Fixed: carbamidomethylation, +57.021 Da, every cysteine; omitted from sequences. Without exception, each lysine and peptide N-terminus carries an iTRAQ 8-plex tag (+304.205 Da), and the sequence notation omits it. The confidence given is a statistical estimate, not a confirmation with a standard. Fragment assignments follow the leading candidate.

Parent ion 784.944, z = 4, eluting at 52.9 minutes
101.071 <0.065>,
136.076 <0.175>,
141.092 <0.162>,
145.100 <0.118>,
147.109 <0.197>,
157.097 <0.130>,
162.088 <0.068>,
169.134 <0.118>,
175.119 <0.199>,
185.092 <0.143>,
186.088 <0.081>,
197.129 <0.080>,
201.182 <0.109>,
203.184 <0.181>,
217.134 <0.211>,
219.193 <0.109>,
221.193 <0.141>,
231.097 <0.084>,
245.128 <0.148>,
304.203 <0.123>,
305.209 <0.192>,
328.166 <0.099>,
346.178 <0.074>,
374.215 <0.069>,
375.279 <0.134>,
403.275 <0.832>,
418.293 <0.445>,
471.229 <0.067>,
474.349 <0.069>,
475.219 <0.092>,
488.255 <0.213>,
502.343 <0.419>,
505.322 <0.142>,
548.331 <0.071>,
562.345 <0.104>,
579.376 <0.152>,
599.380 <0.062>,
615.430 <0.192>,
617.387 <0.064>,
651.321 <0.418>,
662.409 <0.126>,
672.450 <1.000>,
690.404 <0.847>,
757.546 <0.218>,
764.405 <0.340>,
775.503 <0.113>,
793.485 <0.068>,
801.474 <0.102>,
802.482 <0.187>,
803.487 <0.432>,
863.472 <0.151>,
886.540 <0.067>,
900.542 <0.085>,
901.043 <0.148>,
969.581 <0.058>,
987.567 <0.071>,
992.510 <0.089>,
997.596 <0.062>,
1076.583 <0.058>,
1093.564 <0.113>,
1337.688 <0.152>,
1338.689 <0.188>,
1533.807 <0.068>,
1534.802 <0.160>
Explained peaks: 175.119 is y1, 374.215 is y3, 488.255 is y4, 651.321 is y5, 764.405 is y6, 863.472 is y7, 992.510 is y8, 1093.564 is y9, 1337.688 is y11, 1533.807 is y13, 418.293 is b1, 505.322 is b2, 562.345 is b3, 690.404 is b4, 803.487 is b5, 900.542 is b6, 987.567 is b7, 802.482 is b10 2+, 471.229 is y4-NH3, 969.581 is b7-H2O, 793.485 is b10-H2O 2+, 662.409 is a4, 328.166 is internal PFT-H2O, 346.178 is internal PFT, 475.219 is internal PFTE, 599.380 is internal PSK-H2O, 617.387 is internal PSK, 801.474 is internal PSPSK, 101.071 is Imm-Q, 136.076 is Imm-Y, 305.209 is whole tag, 1338.689 is y11 iso1
Plausible peptides: {"LSGQLPSPSKPVPFTEVLYNAQR": "confident, 99%"}
PTMs: only the fixed ones
Elemental formula: C129[13C]14H230N36[15N]2O40
Calculated monoisotopic mass: 3135.7542 Da
Intensity explained: 49%
Backbone bonds with an ion: 17 of 22
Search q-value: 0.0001
From protein: C1q domain-containing protein (LOC102191308, A0A452G8K0)
Protein positions: 75-97
Stretches of unproven order: P8-K10, P11-V12, P13-F14, A21-Q22

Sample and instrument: The biological material was derived from Capra hircus. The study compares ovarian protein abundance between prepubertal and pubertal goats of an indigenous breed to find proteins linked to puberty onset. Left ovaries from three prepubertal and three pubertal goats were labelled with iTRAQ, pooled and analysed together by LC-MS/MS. Experimental condition: strain: Anhui white goat; material: ovary; itraq mix: prepubertal and pubertal ovaries. Protease used: trypsin. Which instrument? Q Exactive HF.